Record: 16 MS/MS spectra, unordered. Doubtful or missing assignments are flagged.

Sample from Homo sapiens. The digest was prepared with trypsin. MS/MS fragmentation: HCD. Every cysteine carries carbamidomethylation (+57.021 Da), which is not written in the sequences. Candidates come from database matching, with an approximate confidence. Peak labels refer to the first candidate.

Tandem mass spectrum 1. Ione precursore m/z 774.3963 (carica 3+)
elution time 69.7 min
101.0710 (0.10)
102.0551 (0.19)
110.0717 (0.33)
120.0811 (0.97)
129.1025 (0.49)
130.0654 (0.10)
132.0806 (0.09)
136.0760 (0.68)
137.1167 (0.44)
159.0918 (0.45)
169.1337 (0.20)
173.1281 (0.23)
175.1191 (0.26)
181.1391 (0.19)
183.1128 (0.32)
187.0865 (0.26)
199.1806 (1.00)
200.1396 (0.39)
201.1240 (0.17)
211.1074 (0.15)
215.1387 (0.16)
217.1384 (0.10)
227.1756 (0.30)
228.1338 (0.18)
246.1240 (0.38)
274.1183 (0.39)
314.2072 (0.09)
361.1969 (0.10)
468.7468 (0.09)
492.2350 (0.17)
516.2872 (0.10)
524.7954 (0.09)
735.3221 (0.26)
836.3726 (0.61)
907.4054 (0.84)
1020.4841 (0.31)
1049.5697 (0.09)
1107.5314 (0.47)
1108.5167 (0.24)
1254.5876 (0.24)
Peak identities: y1+ +R 175.1191, y2+ +W 361.1969, y3+ +M 492.2350, y5+ +NE 735.3221, y6+ +T 836.3726, y7+ +A 907.4054, y8+ +L 1020.4841, y9+ +S 1107.5314, y10+ +F 1254.5876, b2+ +QV 228.1338, b2-NH3+ 211.1074, b9-NH3++ 468.7468, b10-NH3+ 1049.5697, b10-H2O++ 524.7954, a1+ 101.0710, a2+ 200.1396, internal VT-CO 173.1281, internal VT-H2O 183.1128, internal VT 201.1240, internal TI 215.1387, internal VTI 314.2072, immonium E 102.0551, immonium F 120.0811, immonium W 159.0918
Proposed sequence: QVEGKNPVTIFSLATNEMWR picked at isotope +1
Confidence in the match: 0.80
Alternatives: QVEGKN(deam)PVTIFSLATNEMWR (0.10)
Either deamidation, or the instrument picked a heavier isotope.

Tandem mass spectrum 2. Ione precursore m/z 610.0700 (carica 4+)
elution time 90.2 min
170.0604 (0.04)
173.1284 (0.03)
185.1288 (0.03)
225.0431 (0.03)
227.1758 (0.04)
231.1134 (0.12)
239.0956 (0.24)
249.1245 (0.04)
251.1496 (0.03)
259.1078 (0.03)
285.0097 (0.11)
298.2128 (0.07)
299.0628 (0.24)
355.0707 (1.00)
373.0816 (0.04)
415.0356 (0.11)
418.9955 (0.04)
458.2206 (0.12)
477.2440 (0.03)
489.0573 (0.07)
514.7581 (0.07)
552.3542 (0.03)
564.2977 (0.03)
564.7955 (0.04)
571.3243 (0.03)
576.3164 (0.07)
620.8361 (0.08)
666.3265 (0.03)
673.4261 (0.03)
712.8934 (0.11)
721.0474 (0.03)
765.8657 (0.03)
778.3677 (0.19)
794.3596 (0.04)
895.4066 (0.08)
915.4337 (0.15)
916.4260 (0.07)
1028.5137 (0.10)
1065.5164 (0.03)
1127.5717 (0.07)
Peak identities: y4+ 477.2440, y5+ +V 576.3164, y7+ +SD 778.3677, y8+ +H 915.4337, y8++ 458.2206, y9+ +L 1028.5137, y9++ 514.7581, y10+ +V 1127.5717, y10++ 564.2977, y11++ +L 620.8361, y13++ +AL 712.8934, b2-H2O+ 259.1078, b7-H2O+ 794.3596, b8-H2O+ 895.4066, b10-H2O+ 1065.5164, a2+ 249.1245, internal ALL 298.2128, y10++ iso1 564.7955
Proposed sequence: EFGNLHNTVALLVLHSDVSSQR picked at isotope +1
Confidence in the match: 0.85
Theoretical neutral mass: 2435.2557 Da

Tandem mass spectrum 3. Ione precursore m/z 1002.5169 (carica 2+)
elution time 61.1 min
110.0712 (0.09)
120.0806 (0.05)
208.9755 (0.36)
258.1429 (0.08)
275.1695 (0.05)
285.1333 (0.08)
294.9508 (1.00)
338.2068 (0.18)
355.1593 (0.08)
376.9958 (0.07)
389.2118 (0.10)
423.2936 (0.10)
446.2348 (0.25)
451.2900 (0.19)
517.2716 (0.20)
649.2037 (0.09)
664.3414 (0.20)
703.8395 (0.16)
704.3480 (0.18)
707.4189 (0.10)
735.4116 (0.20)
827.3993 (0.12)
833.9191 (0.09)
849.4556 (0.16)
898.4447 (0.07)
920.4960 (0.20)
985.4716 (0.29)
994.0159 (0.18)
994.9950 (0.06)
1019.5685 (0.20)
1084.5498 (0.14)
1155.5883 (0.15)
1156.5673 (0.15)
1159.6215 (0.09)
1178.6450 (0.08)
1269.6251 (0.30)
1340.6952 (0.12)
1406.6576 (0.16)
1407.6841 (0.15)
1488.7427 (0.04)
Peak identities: y2+ +QK 275.1695, y3+ +N 389.2118, y4+ +G 446.2348, y5+ +A 517.2716, y6+ +F 664.3414, y7+ +Y 827.3993, y8+ +A 898.4447, y9+ +S 985.4716, y10+ +V 1084.5498, y11+ +A 1155.5883, y12+ +N 1269.6251, y13+ +H 1406.6576, y13++ 703.8395, y15++ +LF 833.9191, b3+ +(pyro)-QLL 338.2068, b4+ +L 451.2900, b6+ +FH 735.4116, b7+ +N 849.4556, b8+ +A 920.4960, b9+ +V 1019.5685, b12+ +SAY 1340.6952, y2-NH3+ 258.1429, b11-H2O+ 1159.6215, a4+ 423.2936, a6+ 707.4189, precursor-NH3++ 994.0159, internal FH 285.1333, immonium H 110.0712, immonium F 120.0806
Proposed sequence: (pyro)-QLLLFHNAVSAYFAGNQK
Confidence in the match: 0.99
Theoretical neutral mass: 2003.0265 Da

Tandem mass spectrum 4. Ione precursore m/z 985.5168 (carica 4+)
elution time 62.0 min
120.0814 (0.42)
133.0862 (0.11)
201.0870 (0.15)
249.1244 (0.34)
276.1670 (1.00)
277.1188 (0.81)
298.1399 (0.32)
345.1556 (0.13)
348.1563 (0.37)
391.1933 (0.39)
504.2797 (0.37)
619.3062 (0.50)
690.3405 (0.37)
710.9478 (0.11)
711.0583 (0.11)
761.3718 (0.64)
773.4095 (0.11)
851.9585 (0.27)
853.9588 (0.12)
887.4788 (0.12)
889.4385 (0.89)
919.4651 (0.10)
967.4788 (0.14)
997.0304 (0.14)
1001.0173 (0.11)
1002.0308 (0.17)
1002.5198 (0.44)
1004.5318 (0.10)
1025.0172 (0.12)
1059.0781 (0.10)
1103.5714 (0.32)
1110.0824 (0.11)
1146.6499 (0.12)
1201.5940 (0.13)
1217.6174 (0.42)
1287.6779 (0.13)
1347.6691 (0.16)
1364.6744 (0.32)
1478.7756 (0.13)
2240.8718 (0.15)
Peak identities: y2+ +TR 276.1670, y3+ +D 391.1933, y4+ +I 504.2797, y5+ +D 619.3062, y6+ +A 690.3405, y7+ +A 761.3718, y8+ +Q 889.4385, y9+ +I 1002.5198, y10+ +T 1103.5714, y11+ +N 1217.6174, y12+ +F 1364.6744, b2+ +FE 277.1188, b3+ +A 348.1563, b15++ 853.9588, b19++ 1025.0172, b21++ +VA 1110.0824, b24++ +ELL 1287.6779, y12-NH3+ 1347.6691, a2+ 249.1244, internal EA 201.0870, internal EAP 298.1399, immonium F 120.0814
Proposed sequence: FEAPEALFQPHLINVEGVGVAELLFNTIQAADIDTR picked at isotope +1
Confidence in the match: 0.90
Theoretical neutral mass: 3937.0262 Da

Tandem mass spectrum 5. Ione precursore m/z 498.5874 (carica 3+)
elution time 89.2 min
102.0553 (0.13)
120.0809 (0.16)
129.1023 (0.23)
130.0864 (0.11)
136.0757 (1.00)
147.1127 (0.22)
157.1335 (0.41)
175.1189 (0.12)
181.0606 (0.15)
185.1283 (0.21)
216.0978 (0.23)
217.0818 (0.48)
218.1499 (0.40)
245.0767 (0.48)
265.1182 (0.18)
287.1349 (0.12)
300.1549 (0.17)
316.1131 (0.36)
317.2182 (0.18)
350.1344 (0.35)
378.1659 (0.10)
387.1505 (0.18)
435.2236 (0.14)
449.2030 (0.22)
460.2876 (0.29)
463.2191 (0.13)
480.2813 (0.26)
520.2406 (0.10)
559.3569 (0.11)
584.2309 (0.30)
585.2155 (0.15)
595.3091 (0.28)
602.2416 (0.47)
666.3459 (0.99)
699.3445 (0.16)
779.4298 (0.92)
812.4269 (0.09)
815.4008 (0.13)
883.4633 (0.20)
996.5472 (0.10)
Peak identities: y1+ +K 147.1127, y2+ +A 218.1499, y3+ +V 317.2182, y4+ +Y 480.2813, y5+ +D 595.3091, y6+ +A 666.3459, y7+ +I 779.4298, b2+ +DE 245.0767, b3+ +A 316.1131, b4+ +A 387.1505, b6+ +NT 602.2416, y1-H2O+ 129.1023, y1-NH3+ 130.0864, b6-H2O+ 584.2309, b6-NH3+ 585.2155, a2+ 217.0818, internal IA-CO 157.1335, internal IA 185.1283, internal NT 216.0978, internal ANT 287.1349, internal IAD 300.1549, internal ADY 350.1344, internal DYV 378.1659, internal ADYV 449.2030, internal IADY 463.2191, immonium E 102.0553, immonium Y 136.0757
Proposed sequence: DEAANTLIADYVAK
Confidence in the match: 0.99
Theoretical neutral mass: 1492.7409 Da

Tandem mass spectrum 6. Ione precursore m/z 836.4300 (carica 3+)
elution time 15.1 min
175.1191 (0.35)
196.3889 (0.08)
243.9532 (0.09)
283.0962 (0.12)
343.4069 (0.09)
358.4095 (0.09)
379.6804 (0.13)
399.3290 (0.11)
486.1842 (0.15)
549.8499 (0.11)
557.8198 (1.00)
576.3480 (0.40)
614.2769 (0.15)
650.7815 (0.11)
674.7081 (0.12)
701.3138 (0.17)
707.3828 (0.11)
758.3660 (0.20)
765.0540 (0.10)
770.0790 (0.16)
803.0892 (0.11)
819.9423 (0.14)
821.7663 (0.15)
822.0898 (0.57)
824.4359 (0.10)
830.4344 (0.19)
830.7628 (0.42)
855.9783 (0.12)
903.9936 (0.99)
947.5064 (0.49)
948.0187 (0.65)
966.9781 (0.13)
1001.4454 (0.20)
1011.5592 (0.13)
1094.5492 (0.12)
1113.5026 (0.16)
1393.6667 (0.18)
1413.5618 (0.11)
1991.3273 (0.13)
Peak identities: y1+ +R 175.1191, y5+ 576.3480, y10++ 557.8198, y13++ +PSD 707.3828, y15++ +PK 819.9423, y17++ +PA 903.9936, y18++ +S 947.5064, y19++ +K 1011.5592, b5+ 486.1842, b6+ +K 614.2769, b7+ +S 701.3138, b11+ 1094.5492, b14+ +PSD 1393.6667, precursor-H2O+++ 830.4344, precursor-NH3+++ 830.7628
Proposed sequence: TPDGN(deam)KSPAPKPSDLRPGDVSSKR
Confidence in the match: 0.90
Theoretical neutral mass: 2506.2776 Da

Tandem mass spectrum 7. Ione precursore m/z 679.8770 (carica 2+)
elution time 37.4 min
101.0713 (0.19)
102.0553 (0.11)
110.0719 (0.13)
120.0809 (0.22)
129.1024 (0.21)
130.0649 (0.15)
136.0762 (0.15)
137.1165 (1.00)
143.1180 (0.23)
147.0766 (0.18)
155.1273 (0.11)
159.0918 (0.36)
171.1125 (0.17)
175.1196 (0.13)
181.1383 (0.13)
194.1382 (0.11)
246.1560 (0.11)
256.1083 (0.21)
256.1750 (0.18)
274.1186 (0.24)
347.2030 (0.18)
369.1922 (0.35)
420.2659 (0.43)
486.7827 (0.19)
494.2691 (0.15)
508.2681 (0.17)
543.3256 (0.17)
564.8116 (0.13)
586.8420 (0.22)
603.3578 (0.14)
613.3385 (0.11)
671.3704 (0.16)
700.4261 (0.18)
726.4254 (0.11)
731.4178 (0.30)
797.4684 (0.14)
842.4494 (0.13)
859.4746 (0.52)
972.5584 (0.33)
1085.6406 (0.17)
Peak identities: y1+ +R 175.1196, y2+ +A 246.1560, y3+ +T 347.2030, y5+ +QK 603.3578, y6+ +Q 731.4178, y7+ +Q 859.4746, y8+ +L 972.5584, y8++ 486.7827, y9+ +L 1085.6406, y9++ 543.3256, y10++ +S 586.8420, b2+ +WS 274.1186, y7-NH3+ 842.4494, b2-H2O+ 256.1083, b3-H2O+ 369.1922, precursor-NH3++ 671.3704, immonium Q 101.0713, immonium W 159.0918
Proposed sequence: WSLLQQQKTAR
Confidence in the match: 0.90
Theoretical neutral mass: 1357.7466 Da

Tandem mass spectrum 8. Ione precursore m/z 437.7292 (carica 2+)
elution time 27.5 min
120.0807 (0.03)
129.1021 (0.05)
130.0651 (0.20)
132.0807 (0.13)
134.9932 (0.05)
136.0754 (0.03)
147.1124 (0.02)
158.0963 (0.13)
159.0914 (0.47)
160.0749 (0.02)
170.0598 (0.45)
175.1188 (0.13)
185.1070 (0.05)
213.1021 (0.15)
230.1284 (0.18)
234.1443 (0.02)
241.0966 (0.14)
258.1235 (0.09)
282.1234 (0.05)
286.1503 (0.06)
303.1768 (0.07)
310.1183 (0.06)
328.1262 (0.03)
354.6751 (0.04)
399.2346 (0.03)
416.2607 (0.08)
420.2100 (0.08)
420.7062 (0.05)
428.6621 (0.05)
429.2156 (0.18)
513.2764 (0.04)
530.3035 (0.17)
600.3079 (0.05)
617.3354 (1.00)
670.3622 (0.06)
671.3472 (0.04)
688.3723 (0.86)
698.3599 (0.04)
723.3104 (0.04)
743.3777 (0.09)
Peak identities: y1+ +R 175.1188, y2+ +Q 303.1768, y3+ +L 416.2607, y4+ +N 530.3035, y5+ +S 617.3354, y6+ +A 688.3723, b2+ +WA 258.1235, y2-NH3+ 286.1503, y3-NH3+ 399.2346, y4-NH3+ 513.2764, y5-NH3+ 600.3079, y6-H2O+ 670.3622, y6-NH3+ 671.3472, a2+ 230.1284, precursor-NH3++ 429.2156, immonium W 159.0914
Proposed sequence: WASNLQR
Confidence in the match: 0.99
Theoretical neutral mass: 873.4457 Da

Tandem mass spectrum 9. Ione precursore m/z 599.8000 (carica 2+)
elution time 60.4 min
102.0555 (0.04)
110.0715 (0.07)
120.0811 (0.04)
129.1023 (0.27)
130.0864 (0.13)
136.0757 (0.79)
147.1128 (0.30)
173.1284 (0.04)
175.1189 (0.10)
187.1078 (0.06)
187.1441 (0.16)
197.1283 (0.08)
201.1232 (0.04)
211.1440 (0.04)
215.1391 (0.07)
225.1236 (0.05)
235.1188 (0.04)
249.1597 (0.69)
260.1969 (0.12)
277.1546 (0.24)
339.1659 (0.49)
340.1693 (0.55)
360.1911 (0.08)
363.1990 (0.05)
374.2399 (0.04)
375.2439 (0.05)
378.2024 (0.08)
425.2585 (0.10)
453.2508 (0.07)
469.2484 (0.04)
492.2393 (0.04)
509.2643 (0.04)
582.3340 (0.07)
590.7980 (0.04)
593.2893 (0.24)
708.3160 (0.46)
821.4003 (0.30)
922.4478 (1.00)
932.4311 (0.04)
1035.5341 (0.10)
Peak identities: y1+ +R 175.1189, y3+ +ST 363.1990, y4+ +E 492.2393, y5+ +T 593.2893, y6+ +N(deam) 708.3160, y7+ +L 821.4003, y8+ +T 922.4478, y9+ +L 1035.5341, b2+ +YL 277.1546, b3+ +T 378.2024, y9-H2O++ 509.2643, b3-H2O+ 360.1911, a2+ 249.1597, precursor-H2O++ 590.7980, internal LT-CO 187.1441, internal LT-H2O 197.1283, internal LT 215.1391, immonium E 102.0555, immonium Y 136.0757
Proposed sequence: YLTLN(deam)TESTR
Confidence in the match: 0.99
Theoretical neutral mass: 1197.5877 Da

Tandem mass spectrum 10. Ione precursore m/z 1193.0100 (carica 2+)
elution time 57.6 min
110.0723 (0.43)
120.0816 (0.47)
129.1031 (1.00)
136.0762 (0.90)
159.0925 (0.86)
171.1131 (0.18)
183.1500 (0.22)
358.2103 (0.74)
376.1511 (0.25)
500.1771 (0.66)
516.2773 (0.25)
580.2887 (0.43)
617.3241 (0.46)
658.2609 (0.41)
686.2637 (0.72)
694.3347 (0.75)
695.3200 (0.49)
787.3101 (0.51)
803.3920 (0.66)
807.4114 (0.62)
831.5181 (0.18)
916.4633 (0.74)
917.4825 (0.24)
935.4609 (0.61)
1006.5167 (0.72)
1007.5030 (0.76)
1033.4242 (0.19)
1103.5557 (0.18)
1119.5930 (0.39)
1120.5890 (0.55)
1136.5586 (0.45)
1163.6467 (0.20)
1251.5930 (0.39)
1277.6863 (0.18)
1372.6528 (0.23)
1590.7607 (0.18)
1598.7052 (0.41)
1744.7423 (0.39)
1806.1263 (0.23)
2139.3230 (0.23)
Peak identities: y4+ 358.2103, y6+ +SA 516.2773, y7+ +T 617.3241, y9+ +GE 803.3920, y10+ +L 916.4633, y12+ +GY 1136.5586, y13+ +D 1251.5930, y16+ +TDM 1598.7052, b4+ 500.1771, b5+ +W 686.2637, b6+ +T 787.3101, y1-H2O+ 129.1031, a5+ 658.2609, internal LG 171.1131, immonium Y 136.0762, immonium W 159.0925
Proposed sequence: (pyro)-QSWDWTTDMDGYLGETSAGPGK
Confidence in the match: 0.90
Theoretical neutral mass: 2383.9903 Da

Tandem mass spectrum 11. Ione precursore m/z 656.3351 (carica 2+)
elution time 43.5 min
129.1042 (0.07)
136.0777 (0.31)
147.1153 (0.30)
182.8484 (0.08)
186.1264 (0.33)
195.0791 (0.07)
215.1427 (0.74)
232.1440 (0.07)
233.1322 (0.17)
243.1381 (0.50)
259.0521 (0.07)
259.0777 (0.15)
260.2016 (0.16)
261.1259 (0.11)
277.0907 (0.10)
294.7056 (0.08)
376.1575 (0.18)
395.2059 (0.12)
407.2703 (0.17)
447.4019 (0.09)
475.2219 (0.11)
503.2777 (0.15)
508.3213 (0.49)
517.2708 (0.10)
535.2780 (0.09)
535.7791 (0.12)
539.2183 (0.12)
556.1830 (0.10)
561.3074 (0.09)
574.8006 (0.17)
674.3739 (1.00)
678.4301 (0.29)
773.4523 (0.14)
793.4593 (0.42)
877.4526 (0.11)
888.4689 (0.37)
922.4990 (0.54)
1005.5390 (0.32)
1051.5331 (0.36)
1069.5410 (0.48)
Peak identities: y1+ +K 147.1153, y2+ +L 260.2016, y3+ +F 407.2703, y4+ +T 508.3213, y6+ +AV 678.4301, y7+ +D 793.4593, y8+ +E 922.4990, y9+ +M(ox) 1069.5410, y9++ 535.2780, b2+ +LE 243.1381, y1-H2O+ 129.1042, y9-CH4SO+ 1005.5390, y9-H2O+ 1051.5331, y9-CH4SO++ 503.2777, a2+ 215.1427, internal EM(ox)-H2O 259.0777, internal EM(ox) 277.0907, y9++ iso1 535.7791
Proposed sequence: LEM(ox)EDAVTFLK
Confidence in the match: 0.99
Theoretical neutral mass: 1310.6428 Da

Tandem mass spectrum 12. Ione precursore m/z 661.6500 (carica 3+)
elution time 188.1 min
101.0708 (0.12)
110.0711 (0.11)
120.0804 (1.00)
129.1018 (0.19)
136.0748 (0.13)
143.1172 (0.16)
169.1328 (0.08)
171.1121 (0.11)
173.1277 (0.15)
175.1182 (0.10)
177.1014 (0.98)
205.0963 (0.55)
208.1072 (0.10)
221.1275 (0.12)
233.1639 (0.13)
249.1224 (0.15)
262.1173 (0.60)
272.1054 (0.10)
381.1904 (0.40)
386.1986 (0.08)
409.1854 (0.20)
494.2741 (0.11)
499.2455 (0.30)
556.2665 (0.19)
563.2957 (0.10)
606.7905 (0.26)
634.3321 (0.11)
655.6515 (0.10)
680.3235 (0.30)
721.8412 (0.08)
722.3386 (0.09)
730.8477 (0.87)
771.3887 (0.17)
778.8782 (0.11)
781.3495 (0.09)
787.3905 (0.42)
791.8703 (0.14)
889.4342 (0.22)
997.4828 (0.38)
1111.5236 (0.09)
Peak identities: y1+ +R 175.1182, y5+ 563.2957, y6+ +A 634.3321, y7+ +H 771.3887, y7++ 386.1986, y9+ +PE 997.4828, y9++ 499.2455, y10+ +N 1111.5236, y10++ 556.2665, y11++ +T 606.7905, y12++ +F 680.3235, y13++ +T 730.8477, y14++ +I 787.3905, y16++ +GF 889.4342, b2+ +GF 205.0963, b3+ +G 262.1173, b4+ +F 409.1854, y13-H2O++ 721.8412, y13-NH3++ 722.3386, y14-NH3++ 778.8782, a2+ 177.1014, a4+ 381.1904, precursor-NH3+++ 655.6515, internal VA-CO 143.1172, internal VA 171.1121, internal TF-CO 221.1275, internal TF 249.1224, immonium H 110.0711, immonium F 120.0804
Proposed sequence: GFGFITFTNPEHASVAMR picked at isotope +1
Confidence in the match: 0.90
Theoretical neutral mass: 1980.9516 Da

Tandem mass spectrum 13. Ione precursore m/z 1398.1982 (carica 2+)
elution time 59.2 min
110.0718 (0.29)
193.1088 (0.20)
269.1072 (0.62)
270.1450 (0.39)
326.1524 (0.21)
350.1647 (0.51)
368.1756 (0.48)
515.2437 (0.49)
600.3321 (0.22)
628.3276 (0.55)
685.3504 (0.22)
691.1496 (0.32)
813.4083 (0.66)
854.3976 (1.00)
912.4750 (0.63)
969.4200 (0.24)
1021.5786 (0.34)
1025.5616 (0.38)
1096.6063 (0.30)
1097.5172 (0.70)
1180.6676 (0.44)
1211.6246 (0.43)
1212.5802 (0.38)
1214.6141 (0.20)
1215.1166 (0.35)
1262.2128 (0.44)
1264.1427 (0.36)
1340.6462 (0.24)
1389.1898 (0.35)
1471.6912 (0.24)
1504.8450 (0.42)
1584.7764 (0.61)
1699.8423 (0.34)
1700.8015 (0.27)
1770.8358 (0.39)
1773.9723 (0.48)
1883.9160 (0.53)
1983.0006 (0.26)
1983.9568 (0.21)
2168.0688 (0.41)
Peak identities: y6+ 854.3976, y7+ +D 969.4200, y8+ +K 1097.5172, y10+ +KD 1340.6462, y11+ +M 1471.6912, y12+ +I 1584.7764, y14+ +AD 1770.8358, y15+ +L 1883.9160, y16+ +V 1983.0006, y19+ +GGA 2168.0688, y21++ +FL 1214.6141, y22++ +V 1264.1427, b2+ +HM 269.1072, b3+ +V 368.1756, b4+ +F 515.2437, b5+ +L 628.3276, b6+ +G 685.3504, b8+ +GA 813.4083, b9+ +V 912.4750, b10+ +L 1025.5616, b11+ +A 1096.6063, b12+ +D 1211.6246, b3-H2O+ 350.1647, a5+ 600.3321, precursor-H2O++ 1389.1898, immonium H 110.0718, y21++ iso1 1215.1166
Proposed sequence: HMVFLGGAVLADIMKDKDNFWMTR
Confidence in the match: 0.99
Theoretical neutral mass: 2794.3757 Da

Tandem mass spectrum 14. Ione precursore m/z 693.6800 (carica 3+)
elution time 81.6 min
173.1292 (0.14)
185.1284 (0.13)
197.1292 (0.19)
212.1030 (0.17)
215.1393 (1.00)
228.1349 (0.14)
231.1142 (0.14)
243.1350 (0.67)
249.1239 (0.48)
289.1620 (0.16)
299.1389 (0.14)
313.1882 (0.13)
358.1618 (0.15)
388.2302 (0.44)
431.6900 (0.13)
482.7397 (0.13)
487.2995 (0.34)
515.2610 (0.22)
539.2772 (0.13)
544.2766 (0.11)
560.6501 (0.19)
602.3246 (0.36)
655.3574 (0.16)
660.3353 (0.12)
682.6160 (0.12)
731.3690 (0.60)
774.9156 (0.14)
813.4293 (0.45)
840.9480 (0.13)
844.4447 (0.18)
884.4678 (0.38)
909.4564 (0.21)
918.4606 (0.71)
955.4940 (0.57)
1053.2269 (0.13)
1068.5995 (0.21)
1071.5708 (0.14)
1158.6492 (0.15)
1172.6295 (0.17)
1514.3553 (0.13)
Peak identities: y3+ +GGR 289.1620, y4+ +V 388.2302, y5+ +V 487.2995, y6+ +D 602.3246, y7+ +E 731.3690, y8+ +L 844.4447, y12+ 1172.6295, y18++ 918.4606, b2+ +LE 243.1350, y18-H2O++ 909.4564, a2+ 215.1393, internal PN 212.1030, internal VVGG 313.1882, internal LED 358.1618
Proposed sequence: LEPNSPMHGGTLLEDVVGGR picked at isotope +1
Confidence in the match: 0.50
Alternatives: LEPN(deam)SPMHGGTLLEDVVGGR (0.40)
Either deamidation, or the instrument picked a heavier isotope.

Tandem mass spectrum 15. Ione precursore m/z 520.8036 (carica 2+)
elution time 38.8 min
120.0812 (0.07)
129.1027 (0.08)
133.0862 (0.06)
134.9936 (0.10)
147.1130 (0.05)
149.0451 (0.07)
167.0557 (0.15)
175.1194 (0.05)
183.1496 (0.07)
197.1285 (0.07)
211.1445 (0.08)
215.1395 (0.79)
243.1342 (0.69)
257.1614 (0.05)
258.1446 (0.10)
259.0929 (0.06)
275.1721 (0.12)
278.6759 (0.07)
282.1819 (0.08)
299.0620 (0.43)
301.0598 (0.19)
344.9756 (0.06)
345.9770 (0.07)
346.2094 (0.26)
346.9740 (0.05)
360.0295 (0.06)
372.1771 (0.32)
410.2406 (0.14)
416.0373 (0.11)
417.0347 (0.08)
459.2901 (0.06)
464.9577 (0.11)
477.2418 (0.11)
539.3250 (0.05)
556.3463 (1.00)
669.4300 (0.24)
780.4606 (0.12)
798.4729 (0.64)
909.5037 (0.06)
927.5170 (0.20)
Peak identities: y1+ +K 147.1130, y2+ +Q 275.1721, y3+ +A 346.2094, y4+ +L 459.2901, y5+ +P 556.3463, y5++ 278.6759, y6+ +L 669.4300, y7+ +E 798.4729, y8+ +E 927.5170, b2+ +LE 243.1342, b3+ +E 372.1771, y1-H2O+ 129.1027, y2-H2O+ 257.1614, y2-NH3+ 258.1446, y5-NH3+ 539.3250, y7-H2O+ 780.4606, y8-H2O+ 909.5037, a2+ 215.1395, internal LP-CO 183.1496, internal LP 211.1445, internal EE 259.0929, internal PLA 282.1819, internal PLAQ 410.2406
Proposed sequence: LEELPLAQK
Confidence in the match: 0.99
Theoretical neutral mass: 1039.5914 Da

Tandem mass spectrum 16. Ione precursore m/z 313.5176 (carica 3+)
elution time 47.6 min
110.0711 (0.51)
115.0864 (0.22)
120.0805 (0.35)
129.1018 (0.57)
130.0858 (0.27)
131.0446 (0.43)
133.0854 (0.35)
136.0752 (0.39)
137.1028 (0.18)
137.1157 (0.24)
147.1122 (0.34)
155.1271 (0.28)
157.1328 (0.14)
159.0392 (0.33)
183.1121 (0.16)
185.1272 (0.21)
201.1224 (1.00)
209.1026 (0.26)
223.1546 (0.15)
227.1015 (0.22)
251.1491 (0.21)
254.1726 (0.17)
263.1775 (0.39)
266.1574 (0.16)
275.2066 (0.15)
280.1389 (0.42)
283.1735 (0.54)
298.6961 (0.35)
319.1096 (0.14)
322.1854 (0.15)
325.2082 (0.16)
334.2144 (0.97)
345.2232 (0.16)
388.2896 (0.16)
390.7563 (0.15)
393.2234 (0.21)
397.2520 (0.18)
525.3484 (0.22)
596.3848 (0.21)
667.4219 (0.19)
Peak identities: y1+ +K 147.1122, y2+ +K 275.2066, y3+ +I 388.2896, y4+ +H 525.3484, y4++ 263.1775, y5+ +A 596.3848, y5++ 298.6961, y6+ +A 667.4219, y6++ 334.2144, y7++ +I 390.7563, b1+ +(carb)-D 159.0392, y1-H2O+ 129.1018, y1-NH3+ 130.0858, a1+ 131.0446, internal AAH 280.1389, internal AHI 322.1854, internal IAAH 393.2234, immonium H 110.0711
Proposed sequence: (carb)-DIAAHIKK
Confidence in the match: 0.99
Theoretical neutral mass: 937.5345 Da